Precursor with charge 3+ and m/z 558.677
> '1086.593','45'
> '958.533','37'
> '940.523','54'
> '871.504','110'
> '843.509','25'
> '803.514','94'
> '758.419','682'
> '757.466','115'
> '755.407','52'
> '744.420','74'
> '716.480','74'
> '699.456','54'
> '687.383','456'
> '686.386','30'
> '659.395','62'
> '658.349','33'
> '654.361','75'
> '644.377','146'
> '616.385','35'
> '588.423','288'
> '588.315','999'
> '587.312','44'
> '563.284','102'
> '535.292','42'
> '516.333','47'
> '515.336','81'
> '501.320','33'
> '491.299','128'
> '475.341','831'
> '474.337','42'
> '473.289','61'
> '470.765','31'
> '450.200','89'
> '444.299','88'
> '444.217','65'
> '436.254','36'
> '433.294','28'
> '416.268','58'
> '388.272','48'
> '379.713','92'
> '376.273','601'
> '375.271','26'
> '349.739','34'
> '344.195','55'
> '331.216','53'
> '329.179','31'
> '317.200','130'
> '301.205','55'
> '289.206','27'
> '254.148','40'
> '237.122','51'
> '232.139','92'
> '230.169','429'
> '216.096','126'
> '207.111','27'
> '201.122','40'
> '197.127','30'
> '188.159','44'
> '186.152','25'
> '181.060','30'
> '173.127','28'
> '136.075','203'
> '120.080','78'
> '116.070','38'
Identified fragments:
m/z 376.273: y1 +K(tmt)
m/z 475.341: y2 +V
m/z 588.423: y3 +I
m/z 716.480: y4 +Q
m/z 803.514: y5 +S
m/z 317.200: b1 +(tmt)-S
m/z 416.268: b2 +V
m/z 473.289: b3 +G
m/z 588.315: b4 +D
m/z 687.383: b5 +V
m/z 758.419: b6 +A
m/z 871.504: b7 +L
m/z 958.533: b8 +S
m/z 1086.593: b9 +Q
m/z 699.456: y4-NH3
m/z 940.523: b8-H2O
m/z 289.206: a1
m/z 388.272: a2
m/z 843.509: a7
m/z 173.127: int LS-CO
m/z 201.122: int LS
m/z 216.096: int SQ
m/z 329.179: int LSQ
m/z 230.169: tag ion
Match: (tmt)-SVGDVALSQIVK(tmt)
Posterior probability: 99%
PTMs: a TMT 6/10/11-plex tag on the N-terminus and a TMT 6/10/11-plex tag on K12
Molecular formula: C69[13C]8H134N16[15N]2O22
Monoisotopic mass: 1673.0129 Da
Bond coverage: 11 of 11
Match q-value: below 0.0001
Precursor neutral mass: 1673.009 Da

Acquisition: Species listed for the study: Mus musculus and Rattus norvegicus. The proteins were cleaved with trypsin. Data acquired on Q Exactive HF.